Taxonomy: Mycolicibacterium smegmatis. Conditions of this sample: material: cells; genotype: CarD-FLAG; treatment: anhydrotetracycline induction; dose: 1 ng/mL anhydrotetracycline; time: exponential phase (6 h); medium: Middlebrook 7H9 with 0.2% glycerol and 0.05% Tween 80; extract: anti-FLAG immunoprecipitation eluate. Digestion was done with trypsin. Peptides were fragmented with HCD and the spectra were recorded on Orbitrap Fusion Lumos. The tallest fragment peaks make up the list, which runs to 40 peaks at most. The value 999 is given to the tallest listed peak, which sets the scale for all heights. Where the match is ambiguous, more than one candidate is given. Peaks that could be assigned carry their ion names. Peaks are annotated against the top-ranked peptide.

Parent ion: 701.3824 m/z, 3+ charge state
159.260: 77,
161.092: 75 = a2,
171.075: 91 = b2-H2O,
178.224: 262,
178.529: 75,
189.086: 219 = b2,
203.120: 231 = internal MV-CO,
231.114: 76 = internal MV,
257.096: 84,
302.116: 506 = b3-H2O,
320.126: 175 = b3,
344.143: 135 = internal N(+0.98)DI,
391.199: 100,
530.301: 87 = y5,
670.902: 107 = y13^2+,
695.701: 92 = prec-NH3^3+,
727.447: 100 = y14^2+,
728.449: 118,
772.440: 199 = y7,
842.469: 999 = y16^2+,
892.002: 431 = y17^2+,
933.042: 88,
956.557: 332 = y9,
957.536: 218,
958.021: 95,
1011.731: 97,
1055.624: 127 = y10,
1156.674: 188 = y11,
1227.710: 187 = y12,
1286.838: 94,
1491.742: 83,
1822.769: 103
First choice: STMVN(+0.98)DILATVLANKLNGAR
ID confidence: 95%
Modified residues: deamidation on N5
Chemical formula: C89H156N26O30S
Precursor error: +2.5 ppm
Bonds covered: 11 of 19
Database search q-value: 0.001
Neutral mass: 2101.125 Da